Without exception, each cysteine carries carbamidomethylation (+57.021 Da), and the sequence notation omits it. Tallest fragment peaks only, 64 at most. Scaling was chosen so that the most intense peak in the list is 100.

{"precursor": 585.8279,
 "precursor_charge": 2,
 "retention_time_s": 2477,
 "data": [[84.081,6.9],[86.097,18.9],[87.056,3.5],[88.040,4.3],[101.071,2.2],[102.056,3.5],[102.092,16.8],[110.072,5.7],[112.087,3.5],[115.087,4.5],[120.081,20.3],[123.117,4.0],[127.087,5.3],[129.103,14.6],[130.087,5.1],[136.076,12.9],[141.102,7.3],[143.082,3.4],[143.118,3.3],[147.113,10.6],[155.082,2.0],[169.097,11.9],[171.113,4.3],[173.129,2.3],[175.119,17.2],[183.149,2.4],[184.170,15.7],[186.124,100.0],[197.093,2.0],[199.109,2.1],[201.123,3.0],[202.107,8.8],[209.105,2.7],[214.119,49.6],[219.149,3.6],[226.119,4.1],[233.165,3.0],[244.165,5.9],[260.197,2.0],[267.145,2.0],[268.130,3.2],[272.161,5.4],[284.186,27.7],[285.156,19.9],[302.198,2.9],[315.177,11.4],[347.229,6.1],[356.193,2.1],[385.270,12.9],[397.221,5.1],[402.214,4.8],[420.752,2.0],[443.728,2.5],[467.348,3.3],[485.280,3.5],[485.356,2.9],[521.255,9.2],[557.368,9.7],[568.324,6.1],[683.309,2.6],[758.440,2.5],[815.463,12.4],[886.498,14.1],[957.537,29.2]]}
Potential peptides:
#1 NVAAGSNPISIK 99%
PTMs: none
Precursor error: +0.7 ppm
Matched intensity: 56%
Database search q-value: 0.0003
Species: Ectocarpus siliculosus
Residues the ladder does not order: N1-V2, S6-N7, P8-I9
Ion assignments: 84.081 (imm(K-NH3)); 86.097 (imm(L/I)); 87.056 (a1); 115.087 (internal AA-CO); 129.103 (y1-H2O); 130.087 (y1-NH3); 143.082 (internal AA); 143.118 (internal VA-CO); 147.113 (y1); 171.113 (internal VA); 173.129 (internal IS-CO); 186.124 (a2); 197.093 (b2-NH3); 201.123 (internal IS); 214.119 (b2); 260.197 (y2); 267.145 (b3-H2O); 268.130 (b3-NH3); 285.156 (b3); 347.229 (y3); 356.193 (b4); 557.368 (y5); 758.440 (y7); 815.463 (y8); 886.498 (y9); 957.537 (y10)

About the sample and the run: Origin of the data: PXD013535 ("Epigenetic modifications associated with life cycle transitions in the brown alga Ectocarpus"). Organism of origin: Ectocarpus siliculosus. Protease used: trypsin. Run on Q Exactive HF-X, fragmented with HCD.